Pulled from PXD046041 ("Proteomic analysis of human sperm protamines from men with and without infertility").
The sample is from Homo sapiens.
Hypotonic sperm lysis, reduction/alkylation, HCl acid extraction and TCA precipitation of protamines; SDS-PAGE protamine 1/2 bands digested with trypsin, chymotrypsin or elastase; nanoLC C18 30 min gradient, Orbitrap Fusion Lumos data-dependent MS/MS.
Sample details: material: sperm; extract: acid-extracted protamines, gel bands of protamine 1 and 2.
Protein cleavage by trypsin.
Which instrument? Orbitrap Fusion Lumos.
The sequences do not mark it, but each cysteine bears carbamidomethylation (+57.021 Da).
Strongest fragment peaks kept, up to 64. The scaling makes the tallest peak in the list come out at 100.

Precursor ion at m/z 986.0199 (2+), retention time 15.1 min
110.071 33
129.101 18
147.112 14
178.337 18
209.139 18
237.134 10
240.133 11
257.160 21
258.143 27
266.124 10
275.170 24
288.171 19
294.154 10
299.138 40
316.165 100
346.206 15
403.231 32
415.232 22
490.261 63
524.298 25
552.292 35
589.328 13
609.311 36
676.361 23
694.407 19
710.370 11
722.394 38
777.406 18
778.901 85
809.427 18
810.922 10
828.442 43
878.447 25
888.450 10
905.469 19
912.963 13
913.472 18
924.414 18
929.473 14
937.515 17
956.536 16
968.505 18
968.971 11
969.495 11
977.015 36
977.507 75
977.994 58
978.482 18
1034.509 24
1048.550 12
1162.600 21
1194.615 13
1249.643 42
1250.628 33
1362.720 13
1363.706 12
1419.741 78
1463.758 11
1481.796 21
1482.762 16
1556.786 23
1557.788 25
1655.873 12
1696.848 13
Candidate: LW(ox)VHGLSKEQTSVSGAQK (0.90)
PTMs: oxidation on W2; Formula: C86H139N25O28; Theoretical neutral mass: 1970.0221 Da; Mass error: +1.6 ppm; Share of listed intensity explained: 77%; Cleavages seen: 17 of 17; Source protein: Semenogelin-1 (SEMG1, P04279); Species: Homo sapiens; Measured neutral mass: 1970.025 Da; Order not fixed by the main ion series: none
Interpreted peaks: y1 (147.112); y2 (275.170); y3 (346.206); y4 (403.231); y5 (490.261); y6 (589.328); y7 (676.361); y8 (777.406); y9 (905.469); y10 (1034.509); y11 (1162.600); y12 (1249.643); y13 (1362.720); y14 (1419.741); y14++ (710.370); y15 (1556.786); y15++ (778.901); y16 (1655.873); y16++ (828.442); y17++ (929.473); b2 (316.165); b3 (415.232); b4 (552.292); b5 (609.311); b6 (722.394); b7 (809.427); b8 (937.515); b10 (1194.615); b16 (1696.848); b17++ (912.963); y1-H2O (129.101); y2-H2O (257.160); y2-NH3 (258.143); y9-NH3 (888.450); b9-H2O (1048.550); b13-H2O (1463.758); a2 (288.171); a4 (524.298); precursor-H2O++ (977.015); precursor-NH3++ (977.507); int. VH-CO (209.139); int. VH (237.134); int. VHG (294.154); immonium H (110.071); b17++ 13C (913.472); y15 13C (1557.788)